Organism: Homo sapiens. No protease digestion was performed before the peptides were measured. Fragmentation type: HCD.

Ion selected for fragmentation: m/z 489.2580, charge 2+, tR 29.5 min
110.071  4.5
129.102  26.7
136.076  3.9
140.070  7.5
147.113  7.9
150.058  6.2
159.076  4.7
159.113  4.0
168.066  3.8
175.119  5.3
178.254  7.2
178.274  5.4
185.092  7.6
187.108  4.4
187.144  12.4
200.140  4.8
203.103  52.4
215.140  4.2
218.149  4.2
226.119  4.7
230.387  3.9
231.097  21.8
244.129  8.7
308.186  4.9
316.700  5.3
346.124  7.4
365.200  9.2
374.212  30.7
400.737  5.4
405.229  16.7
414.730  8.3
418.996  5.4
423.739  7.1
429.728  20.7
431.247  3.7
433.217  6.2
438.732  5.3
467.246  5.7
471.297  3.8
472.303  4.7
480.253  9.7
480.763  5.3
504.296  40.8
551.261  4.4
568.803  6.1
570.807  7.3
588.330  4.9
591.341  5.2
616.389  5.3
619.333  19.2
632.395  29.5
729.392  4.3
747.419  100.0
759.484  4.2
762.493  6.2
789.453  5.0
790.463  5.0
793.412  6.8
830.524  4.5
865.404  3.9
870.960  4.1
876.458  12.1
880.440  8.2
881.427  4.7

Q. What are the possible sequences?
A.
* TEDKVRVM	0.99

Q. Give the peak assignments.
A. 150.058 (y1), 405.229 (y3), 504.296 (y4), 632.395 (y5), 316.700 (y5^2), 747.419 (y6), 374.212 (y6^2), 876.458 (y7), 438.732 (y7^2), 231.097 (b2), 346.124 (b3), 729.392 (b6), 365.200 (b6^2), 414.730 (b7^2), 308.186 (y5-NH3^2), 429.728 (y7-H2O^2), 203.103 (a2), 480.253 (parent-H2O^2), 244.129 (int DK)

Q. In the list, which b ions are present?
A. b2, b3, b6 and b7.

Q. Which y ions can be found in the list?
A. y1, y3, y4, y5, y6 and y7.

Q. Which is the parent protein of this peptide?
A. Caspase-4 (CASP4, P49662), residues 50 to 57.

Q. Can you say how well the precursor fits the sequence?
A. Calculation gives m/z 489.2579, hence an error of +0.3 ppm.